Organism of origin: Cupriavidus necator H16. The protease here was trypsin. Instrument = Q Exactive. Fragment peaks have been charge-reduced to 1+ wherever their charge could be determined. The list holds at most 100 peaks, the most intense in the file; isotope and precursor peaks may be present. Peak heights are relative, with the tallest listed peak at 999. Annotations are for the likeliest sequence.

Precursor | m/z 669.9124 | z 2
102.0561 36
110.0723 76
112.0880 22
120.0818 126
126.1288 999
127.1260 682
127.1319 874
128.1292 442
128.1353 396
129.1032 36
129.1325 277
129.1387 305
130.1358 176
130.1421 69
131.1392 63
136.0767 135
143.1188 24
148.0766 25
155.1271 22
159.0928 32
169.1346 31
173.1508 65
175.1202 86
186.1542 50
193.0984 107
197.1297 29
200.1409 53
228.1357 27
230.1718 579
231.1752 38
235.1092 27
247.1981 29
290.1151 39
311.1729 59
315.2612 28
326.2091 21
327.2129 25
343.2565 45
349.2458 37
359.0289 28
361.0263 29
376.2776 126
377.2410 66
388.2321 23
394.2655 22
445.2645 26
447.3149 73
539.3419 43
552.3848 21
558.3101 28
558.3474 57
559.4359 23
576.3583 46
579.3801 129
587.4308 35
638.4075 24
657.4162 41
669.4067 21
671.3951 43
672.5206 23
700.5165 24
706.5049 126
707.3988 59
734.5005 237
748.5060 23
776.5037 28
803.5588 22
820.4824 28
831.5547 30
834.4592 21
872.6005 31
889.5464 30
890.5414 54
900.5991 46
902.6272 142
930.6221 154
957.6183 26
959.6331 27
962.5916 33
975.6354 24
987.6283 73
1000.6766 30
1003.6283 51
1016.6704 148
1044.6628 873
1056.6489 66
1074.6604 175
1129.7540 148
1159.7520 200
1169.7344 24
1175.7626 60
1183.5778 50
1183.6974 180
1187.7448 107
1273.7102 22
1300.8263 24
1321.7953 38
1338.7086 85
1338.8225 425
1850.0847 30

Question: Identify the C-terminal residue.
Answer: It is tyrosine (Y).

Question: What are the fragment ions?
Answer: 120.08 immonium F | 126.13 reporter ion | 127.13 reporter ion | 127.13 reporter ion | 128.13 reporter ion | 128.14 reporter ion | 129.13 reporter ion | 129.14 reporter ion | 130.14 reporter ion | 130.14 reporter ion | 131.14 reporter ion | 136.08 immonium Y | 230.17 intact tag | 231.18 intact tag 13C | 311.17 int PVN | 349.25 a1 | 377.24 b1 | 579.38 b6 2+ | 706.50 a2 | 734.50 b2 | 803.56 a3 | 831.55 b3 | 902.63 a4 | 930.62 b4 | 962.59 y6 | 1016.67 a5 | 1044.66 b5 | 1338.82 prec

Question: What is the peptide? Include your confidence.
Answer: {"(tmt)-FK(tmt)PVNIY": "high"}